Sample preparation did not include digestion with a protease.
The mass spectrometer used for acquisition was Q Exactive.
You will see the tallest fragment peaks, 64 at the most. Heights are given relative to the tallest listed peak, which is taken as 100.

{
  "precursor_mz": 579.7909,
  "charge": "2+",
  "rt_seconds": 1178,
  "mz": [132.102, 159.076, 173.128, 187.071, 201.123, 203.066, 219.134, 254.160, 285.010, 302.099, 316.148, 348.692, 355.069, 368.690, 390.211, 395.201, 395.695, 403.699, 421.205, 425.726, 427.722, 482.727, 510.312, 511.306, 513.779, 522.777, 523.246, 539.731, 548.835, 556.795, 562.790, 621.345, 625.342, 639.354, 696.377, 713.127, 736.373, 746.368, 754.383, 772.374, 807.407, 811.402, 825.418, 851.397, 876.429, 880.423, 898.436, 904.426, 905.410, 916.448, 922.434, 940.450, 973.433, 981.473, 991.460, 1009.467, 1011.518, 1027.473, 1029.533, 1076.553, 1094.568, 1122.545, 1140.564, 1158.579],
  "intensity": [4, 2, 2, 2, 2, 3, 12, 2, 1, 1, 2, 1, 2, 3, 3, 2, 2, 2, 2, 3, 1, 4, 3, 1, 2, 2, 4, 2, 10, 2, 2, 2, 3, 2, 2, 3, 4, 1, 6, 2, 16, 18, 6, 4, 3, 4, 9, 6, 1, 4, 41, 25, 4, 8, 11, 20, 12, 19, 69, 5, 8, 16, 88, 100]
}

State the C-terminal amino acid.
Residue: leucine or isoleucine (L/I).

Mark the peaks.
y1 = 132.102, internal-DA-CO = 159.076, internal-DA = 187.071, y2-H2O = 201.123, internal-DS = 203.066, y2 = 219.134, internal-PR = 254.160, internal-DAD = 302.099, y3-H2O = 316.148, b6-H2O 2+ = 368.690, internal-PRKQ = 510.312, b4 = 511.306, b5-H2O = 621.345, internal-PRKQD = 625.342, b5 = 639.354, internal-PRKQDA = 696.377, b6-H2O = 736.373, b6 = 754.383, b7-H2O = 807.407, b7 = 825.418, b8-H2O = 922.434, b8 = 940.450, b9-H2O = 1009.467, y9-H2O = 1011.518, b9 = 1027.473, y9 = 1029.533, precursor = 1158.579

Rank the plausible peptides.
EPRKQDADSL
Confidence: confident, 99%
Lower-ranked matches: none close

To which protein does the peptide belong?
Farnesyl pyrophosphate synthase (FDPS, P14324), residues 139 to 148.

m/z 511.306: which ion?
The signal at m/z 511.306 corresponds to b4, namely the first 4 residues (EPRK), charge 1+.